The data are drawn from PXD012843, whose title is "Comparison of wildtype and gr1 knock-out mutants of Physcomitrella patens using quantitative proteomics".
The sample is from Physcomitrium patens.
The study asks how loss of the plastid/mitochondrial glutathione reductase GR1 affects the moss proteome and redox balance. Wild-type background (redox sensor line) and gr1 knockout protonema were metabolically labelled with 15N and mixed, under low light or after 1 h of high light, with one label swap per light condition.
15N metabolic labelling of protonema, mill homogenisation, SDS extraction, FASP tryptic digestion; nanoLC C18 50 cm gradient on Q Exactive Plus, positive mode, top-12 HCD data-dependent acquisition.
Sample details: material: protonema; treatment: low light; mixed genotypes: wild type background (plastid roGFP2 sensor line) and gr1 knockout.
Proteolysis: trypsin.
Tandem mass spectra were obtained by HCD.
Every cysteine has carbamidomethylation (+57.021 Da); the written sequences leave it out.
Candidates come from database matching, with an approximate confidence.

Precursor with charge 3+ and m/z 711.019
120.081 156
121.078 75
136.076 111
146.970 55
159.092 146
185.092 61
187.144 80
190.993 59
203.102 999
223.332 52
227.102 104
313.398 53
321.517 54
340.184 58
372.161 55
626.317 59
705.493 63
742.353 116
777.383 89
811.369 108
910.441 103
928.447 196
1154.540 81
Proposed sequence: AYHEQLSVPEITNAVFEPS
Reliability: probable, 90%
Other candidates: -
Mods: none
Chemical formula: C96H143N23O32
Backbone bonds with an ion: 6 of 18
Measured neutral mass: 2130.035 Da
Peak assignments: 120.081: imm F, 136.076: imm Y, 185.092: y2-H2O+, 203.102: y2+, 227.102: PE internal, 340.184: PEI internal, 372.161: b3+, 742.353: b6+, 777.383: b14++, 811.369: b7-H2O+, 910.441: b8-H2O+, 928.447: b8+, 1154.540: b10+